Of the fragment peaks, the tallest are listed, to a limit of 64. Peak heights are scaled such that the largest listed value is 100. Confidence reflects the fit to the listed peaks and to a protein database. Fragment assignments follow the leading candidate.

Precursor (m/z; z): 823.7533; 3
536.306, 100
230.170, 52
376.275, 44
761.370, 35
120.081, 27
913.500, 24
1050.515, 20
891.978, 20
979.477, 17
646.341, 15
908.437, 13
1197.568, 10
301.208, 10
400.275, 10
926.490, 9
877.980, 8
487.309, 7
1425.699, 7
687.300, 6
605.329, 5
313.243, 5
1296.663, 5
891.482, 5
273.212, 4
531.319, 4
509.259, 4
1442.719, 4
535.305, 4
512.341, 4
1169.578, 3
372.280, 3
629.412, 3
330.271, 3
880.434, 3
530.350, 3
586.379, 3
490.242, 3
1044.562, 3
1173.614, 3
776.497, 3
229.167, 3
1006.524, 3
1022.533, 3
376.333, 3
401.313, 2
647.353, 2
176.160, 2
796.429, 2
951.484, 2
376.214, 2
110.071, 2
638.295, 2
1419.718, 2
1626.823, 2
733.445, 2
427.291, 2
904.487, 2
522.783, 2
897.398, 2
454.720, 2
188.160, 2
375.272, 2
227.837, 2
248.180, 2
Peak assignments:
* 536.306 = y2
* 230.170 = whole tag
* 376.275 = y1
* 761.370 = b5
* 120.081 = imm F
* 1050.515 = b8
* 891.978 = b12^2+
* 979.477 = b7
* 646.341 = b4
* 908.437 = b6
* 1197.568 = b9
* 301.208 = b1
* 400.275 = b2
* 487.309 = int(EK[TMT6plex])
* 1425.699 = b11
* 687.300 = y3
* 1296.663 = b10
* 273.212 = a1
* 531.319 = b3
* 509.259 = int(K[TMT6plex]C[Trioxidation])
* 372.280 = a2
* 586.379 = int(VEK[TMT6plex])
* 1044.562 = y4
* 1173.614 = y5
* 951.484 = a7
* 1419.718 = y7
* 733.445 = int(FVEK[TMT6plex])
* 522.783 = y4^2+
Assignment: [TMT6plex]-AVMDDFAAFVEK[TMT6plex]C[Trioxidation]C[Carbamidomethyl]K[TMT6plex], 0.90
Share of listed intensity explained: 77% | Bond coverage: 14 of 14 | Source protein: Albumin (ALB, P02768) | Protein positions: 570-584 | Organism: Homo sapiens | Order not fixed by the main ion series: none

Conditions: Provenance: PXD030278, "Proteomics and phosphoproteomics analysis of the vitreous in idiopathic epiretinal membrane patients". Species of origin: Homo sapiens. The sample: material: vitreous humor. Digestion protease: trypsin. Instrument: Orbitrap Exploris 480, HCD.